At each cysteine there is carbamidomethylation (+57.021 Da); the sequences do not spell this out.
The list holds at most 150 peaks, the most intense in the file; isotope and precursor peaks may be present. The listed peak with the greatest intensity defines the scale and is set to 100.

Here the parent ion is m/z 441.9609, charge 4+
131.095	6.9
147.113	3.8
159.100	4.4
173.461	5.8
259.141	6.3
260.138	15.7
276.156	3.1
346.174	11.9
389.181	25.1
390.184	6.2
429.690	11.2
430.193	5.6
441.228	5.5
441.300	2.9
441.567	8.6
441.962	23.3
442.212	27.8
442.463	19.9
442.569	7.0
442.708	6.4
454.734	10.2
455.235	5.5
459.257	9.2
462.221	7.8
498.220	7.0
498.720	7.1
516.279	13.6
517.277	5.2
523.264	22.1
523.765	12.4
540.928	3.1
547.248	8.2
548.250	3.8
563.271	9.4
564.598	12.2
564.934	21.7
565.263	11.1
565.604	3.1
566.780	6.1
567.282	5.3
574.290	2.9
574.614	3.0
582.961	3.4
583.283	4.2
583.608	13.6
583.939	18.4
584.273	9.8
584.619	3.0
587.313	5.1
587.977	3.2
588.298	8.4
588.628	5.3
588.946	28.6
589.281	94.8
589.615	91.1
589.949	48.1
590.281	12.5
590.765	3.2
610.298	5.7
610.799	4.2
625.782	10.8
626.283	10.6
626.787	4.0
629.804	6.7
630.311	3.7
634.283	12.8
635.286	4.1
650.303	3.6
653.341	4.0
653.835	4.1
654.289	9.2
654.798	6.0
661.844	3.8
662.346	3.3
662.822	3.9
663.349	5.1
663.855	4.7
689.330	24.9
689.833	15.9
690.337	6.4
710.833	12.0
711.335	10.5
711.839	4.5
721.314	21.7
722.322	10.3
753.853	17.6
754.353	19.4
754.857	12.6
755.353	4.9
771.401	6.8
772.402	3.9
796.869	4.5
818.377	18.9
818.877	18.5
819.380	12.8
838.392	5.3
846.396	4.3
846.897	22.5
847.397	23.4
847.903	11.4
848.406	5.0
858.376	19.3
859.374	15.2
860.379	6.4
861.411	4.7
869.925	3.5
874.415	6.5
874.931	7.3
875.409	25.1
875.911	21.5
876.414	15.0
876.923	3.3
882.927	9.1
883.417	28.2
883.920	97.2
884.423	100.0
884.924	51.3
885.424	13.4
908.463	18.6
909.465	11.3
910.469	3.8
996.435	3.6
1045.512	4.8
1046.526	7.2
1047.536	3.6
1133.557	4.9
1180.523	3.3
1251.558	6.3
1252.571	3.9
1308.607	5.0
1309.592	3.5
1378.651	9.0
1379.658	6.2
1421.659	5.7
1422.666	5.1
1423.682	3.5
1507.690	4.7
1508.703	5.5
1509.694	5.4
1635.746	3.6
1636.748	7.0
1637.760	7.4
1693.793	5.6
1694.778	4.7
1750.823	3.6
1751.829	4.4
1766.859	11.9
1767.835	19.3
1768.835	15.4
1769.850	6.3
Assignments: 147.113: y(1) +K | 276.156: y(2) +E | 462.221: y(4) +GE | 563.271: y(5) +T | 650.303: y(6) +S | 131.095: z(1) +K | 260.138: z(2) +E | 389.181: z(3) +E | 547.248: z(5) +TG | 634.283: z(6) +S | 721.314: z(7) +S | 429.690: z(8)(2+) +H | 498.220: z(9)(2+) +H | 625.782: z(12)(2+) +ASP | 654.289: z(13)(2+) +G | 710.833: z(14)(2+) +L | 1507.690: z(15) +S | 754.353: z(15)(2+) | 846.396: z(17)(2+) +SP | 564.598: z(17)(3+) | 259.141: c(3) +GSP | 346.174: c(4) +S | 459.257: c(5) +L | 516.279: c(6) +G | 771.401: c(9) +ASP | 908.463: c(10) +H | 454.734: c(10)(2+) | 1045.512: c(11) +H | 523.264: c(11)(2+) | 566.780: c(12)(2+) +S | 610.298: c(13)(2+) +S | 689.330: c(15)(2+) +TG | 753.853: c(16)(2+) +E | 1635.746: c(17) +E | 818.377: c(17)(2+) | 635.286: z(6)+H | 722.322: z(7)+H | 996.435: z(9)+H | 1180.523: z(11)+H | 1251.558: z(12)+H | 1508.703: z(15)+H | 441.962: prec(4+) | 588.946: prec(3+) | 390.184: z(3) 13C | 430.193: z(8)(2+) 13C | 442.212: prec(4+) 13C | 442.463: prec(4+) 13C2 | 455.235: c(10)(2+) 13C | 498.720: z(9)(2+) 13C | 523.765: c(11)(2+) 13C | 548.250: z(5) 13C | 564.934: z(17)(3+) 13C | 565.263: z(17)(3+) 13C2 | 567.282: c(12)(2+) 13C | 610.799: c(13)(2+) 13C | 626.283: z(12)(2+) 13C | 626.787: z(12)(2+) 13C2 | 689.833: c(15)(2+) 13C | 690.337: c(15)(2+) 13C2 | 711.335: z(14)(2+) 13C | 711.839: z(14)(2+) 13C2 | 754.857: z(15)(2+) 13C | 755.353: z(15)(2+) 13C2 | 772.402: c(9) 13C | 818.877: c(17)(2+) 13C | 819.380: c(17)(2+) 13C2 | 909.465: c(10) 13C | 910.469: c(10) 13C2 | 1252.571: z(12)+H 13C | 1509.694: z(15)+H 13C | 1636.748: c(17) 13C | 1637.760: c(17) 13C2
Peptide matches: {"GSPSLGASPHHSSTGEEK": "firm"}
Molecular formula: C72H113N23O29; Monoisotopic mass: 1763.8075 Da; Precursor error: +4.0 ppm; Intensity explained: 42%; Source protein: Rab11 family-interacting protein 5 (Rab11fip5, Q8R361); Taxon: Mus musculus; Precursor neutral mass: 1763.814 Da; Stretches of unproven order: S2-P3, A7-P9, T14-G15

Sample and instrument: Derived from Mus musculus. The sample: run type: fraction series; strain: C57BL/6; material: cerebellum; extract: synaptosome fraction; treatment: DSSO cross-linking; fraction: SCX fraction 19. Proteins were cut into peptides with trypsin. Acquisition details: instrument LTQ Orbitrap Elite, fragmentation ETD.